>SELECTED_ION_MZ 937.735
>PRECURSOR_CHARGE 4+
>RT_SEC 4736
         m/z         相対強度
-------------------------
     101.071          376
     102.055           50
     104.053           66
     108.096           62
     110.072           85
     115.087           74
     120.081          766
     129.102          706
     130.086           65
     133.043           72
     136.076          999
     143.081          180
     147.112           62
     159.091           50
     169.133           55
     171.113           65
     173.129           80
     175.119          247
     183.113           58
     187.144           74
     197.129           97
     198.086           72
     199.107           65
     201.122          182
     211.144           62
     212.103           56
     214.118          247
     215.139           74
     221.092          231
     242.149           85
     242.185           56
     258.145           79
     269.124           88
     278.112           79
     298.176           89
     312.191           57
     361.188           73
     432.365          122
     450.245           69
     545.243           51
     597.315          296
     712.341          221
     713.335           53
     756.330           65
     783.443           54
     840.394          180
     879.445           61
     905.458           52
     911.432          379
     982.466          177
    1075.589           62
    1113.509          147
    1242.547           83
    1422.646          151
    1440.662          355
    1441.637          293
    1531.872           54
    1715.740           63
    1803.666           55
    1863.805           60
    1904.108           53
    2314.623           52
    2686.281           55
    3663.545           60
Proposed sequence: YGGTAQSLTLKLPVTINKFFQPTEMAAQDFFQR
Certainty: 90%
PTMs: none
Elemental formula: C172H263N43O49S
Monoisotopic mass: 3746.9131 Da
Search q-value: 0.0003
From protein: AP-2 complex subunit alpha-1 (Ap2a1, P17426)
Position in protein: 846-878
Protein's organism: Mus musculus
Order taken from the database: Y1-G2, T4-Q21, P22-T23, F31-Q32
Identified fragments:
- 101.071: Imm-Q
- 102.055: Imm-E
- 104.053: Imm-M
- 115.087: internal AA-CO
- 120.081: Imm-F
- 136.076: Imm-Y
- 143.081: internal AA
- 169.133: internal PV-CO
- 171.113: internal PT-CO
- 173.129: internal SL-CO
- 175.119: y1
- 183.113: internal SL-H2O
- 187.144: internal LT-CO
- 197.129: internal PV
- 199.107: internal PT
- 201.122: internal SL
- 211.144: internal LP
- 215.139: internal LT
- 221.092: b2
- 242.185: internal LK
- 278.112: b3
- 298.176: internal PVT
- 450.245: y3
- 597.315: y4
- 712.341: y5
- 840.394: y6
- 911.432: y7
- 982.466: y8
- 1113.509: y9
- 1242.547: y10
- 1422.646: y12-H2O
- 1440.662: y12

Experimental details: Sample origin: Mus musculus. Recorded for this sample: strain: C57BL/6J; material: hippocampus; time: 7 days after status epilepticus induction. Protein digestion was performed with trypsin. Mass spectrometer used: Q Exactive.